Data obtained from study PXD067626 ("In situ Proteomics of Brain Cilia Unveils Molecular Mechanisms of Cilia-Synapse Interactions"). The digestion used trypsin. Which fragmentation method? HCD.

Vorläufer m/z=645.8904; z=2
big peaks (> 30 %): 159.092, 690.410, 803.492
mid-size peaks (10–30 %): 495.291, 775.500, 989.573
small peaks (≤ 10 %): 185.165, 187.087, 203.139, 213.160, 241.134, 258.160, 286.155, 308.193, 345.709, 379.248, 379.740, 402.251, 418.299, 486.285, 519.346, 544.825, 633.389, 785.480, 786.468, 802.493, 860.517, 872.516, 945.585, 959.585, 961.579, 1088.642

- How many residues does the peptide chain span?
  9 residues long.

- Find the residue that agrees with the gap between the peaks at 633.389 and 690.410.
  The residue matching the gap of 57.021 is glycine (G), residue mass 57.021.

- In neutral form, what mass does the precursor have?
  Subtract 1.00728 from the m/z and multiply the result by 2: 1289.766 Da.

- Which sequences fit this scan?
  * [+304.2071]-LTNGIWVLA - 0.99

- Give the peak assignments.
  803.49 → b5
159.09 → imm(W)
690.41 → b4
989.57 → b6
775.50 → a5
1088.64 → b7
258.16 → int(WV-CO)
203.14 → y2
418.30 → b1
286.16 → int(WV)
185.17 → int(VL-CO)
961.58 → a6
213.16 → int(VL)
633.39 → b3
786.47 → b5-NH3
519.35 → b2
785.48 → b5-H2O

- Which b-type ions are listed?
  b1, b2, b3, b4, b5, b6 and b7.

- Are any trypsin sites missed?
  None.

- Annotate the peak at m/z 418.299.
  m/z 418.299 is assigned as b1, that is, the first residue (L), charge 1+.

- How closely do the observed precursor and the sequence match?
  Calculation gives m/z 645.8907, hence an error of -0.4 ppm.